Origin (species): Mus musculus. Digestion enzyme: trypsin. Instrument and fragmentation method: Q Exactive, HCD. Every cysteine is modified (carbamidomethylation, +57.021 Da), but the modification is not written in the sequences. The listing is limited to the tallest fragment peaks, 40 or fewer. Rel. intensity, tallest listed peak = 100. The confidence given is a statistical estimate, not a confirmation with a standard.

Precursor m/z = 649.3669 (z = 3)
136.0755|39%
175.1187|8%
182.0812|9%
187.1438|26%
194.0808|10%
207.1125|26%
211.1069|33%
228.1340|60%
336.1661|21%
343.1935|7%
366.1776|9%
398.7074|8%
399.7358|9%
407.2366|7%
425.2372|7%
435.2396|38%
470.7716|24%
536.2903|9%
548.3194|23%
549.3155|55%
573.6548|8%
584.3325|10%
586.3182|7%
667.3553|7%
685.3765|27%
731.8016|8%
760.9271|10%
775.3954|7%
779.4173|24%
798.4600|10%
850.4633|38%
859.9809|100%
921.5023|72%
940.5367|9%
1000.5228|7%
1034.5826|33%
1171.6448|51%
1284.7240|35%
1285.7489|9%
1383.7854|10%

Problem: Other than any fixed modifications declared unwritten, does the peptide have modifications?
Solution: No reportable modification.

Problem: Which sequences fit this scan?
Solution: VQPTHVIHLAAMVGGLFR, probability 0.99

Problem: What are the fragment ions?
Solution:
175.12  y1
211.11  b2-17
228.13  b2
336.17  int. PTH
548.32  int. PTHVI
549.32  y5
573.65  y16^3
584.33  b11^2
586.32  y11^2
685.38  int. PTHVIH
760.93  y14^2
779.42  y7
850.46  y8
859.98  y16^2
921.50  y9
1034.58  y10
1171.64  y11
1284.72  y12
1383.79  y13